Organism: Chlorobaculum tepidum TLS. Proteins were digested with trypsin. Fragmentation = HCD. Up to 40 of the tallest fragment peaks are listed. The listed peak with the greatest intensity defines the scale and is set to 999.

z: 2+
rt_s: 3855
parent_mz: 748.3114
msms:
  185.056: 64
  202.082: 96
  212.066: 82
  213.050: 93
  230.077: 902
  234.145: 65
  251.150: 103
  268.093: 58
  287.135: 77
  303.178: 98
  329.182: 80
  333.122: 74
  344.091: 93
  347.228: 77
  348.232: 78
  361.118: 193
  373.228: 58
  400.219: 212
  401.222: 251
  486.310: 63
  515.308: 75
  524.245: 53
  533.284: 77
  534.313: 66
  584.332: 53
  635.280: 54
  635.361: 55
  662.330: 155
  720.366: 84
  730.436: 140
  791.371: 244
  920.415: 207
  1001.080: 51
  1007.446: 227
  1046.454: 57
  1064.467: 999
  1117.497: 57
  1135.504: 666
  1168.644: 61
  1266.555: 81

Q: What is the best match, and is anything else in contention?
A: {"DNMAGSEEEMVQR": "99%"}

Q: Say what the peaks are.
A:
303.178 y2
533.284 y4
662.330 y5
791.371 y6
920.415 y7
1007.446 y8
1064.467 y9
1135.504 y10
1266.555 y11
230.077 b2
361.118 b3
1046.454 y9-H2O
1117.497 y10-H2O
212.066 b2-H2O
213.050 b2-NH3
344.091 b3-NH3
202.082 a2
333.122 a3

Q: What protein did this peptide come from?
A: Protein translocase subunit SecA (secA, Q8KD18), residues 245 to 257.